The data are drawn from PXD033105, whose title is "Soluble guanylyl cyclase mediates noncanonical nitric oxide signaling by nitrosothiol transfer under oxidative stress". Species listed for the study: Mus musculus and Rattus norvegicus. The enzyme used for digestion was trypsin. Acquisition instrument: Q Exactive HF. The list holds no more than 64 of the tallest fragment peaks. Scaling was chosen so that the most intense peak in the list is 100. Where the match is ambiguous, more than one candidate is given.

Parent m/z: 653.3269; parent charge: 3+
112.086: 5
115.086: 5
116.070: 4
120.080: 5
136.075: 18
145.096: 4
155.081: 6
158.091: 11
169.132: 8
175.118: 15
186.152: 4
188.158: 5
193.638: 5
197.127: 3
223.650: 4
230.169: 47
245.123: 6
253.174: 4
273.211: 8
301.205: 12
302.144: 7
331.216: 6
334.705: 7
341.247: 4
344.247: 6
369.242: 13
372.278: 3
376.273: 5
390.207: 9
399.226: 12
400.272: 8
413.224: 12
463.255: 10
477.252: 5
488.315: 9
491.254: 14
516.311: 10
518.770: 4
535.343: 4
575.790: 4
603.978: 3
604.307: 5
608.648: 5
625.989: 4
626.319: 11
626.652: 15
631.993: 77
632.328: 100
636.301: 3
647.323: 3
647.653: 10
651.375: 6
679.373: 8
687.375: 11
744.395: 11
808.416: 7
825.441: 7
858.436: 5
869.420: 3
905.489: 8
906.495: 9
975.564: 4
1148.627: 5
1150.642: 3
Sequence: [TMT6plex]-RFYEQM[Oxidation]NGPVTAGSR (confidence 0.99)
Modifications: a TMT 6/10/11-plex tag on the N-terminus and oxidation on M6 | Chemical formula: C81[13C]4H133N24[15N]O26S | Monoisotopic mass: 1956.9679 Da | Backbone bonds with an ion: 9 of 14 | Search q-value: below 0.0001 | Measured neutral mass: 1956.959 Da | Stretches of unproven order: F2-E4, P9-V10, A12-S14
Fragment ions:
m/z 175.118: y1
m/z 390.207: y4
m/z 491.254: y5
m/z 687.375: y7
m/z 744.395: y8
m/z 858.436: y9
m/z 193.638: b1^2
m/z 825.441: b4
m/z 413.224: b4^2
m/z 477.252: b5^2
m/z 636.301: b8^2
m/z 158.091: y1-NH3
m/z 245.123: y2-NH3
m/z 302.144: y3-NH3
m/z 516.311: b2-NH3
m/z 679.373: b3-NH3
m/z 808.416: b4-NH3
m/z 631.993: precursor-CH4SO^3
m/z 647.323: precursor-H2O^3
m/z 647.653: precursor-NH3^3
m/z 112.086: immonium R-NH3
m/z 120.080: immonium F
m/z 136.075: immonium Y
m/z 230.169: whole tag
m/z 632.328: precursor-CH4SO^3 M+1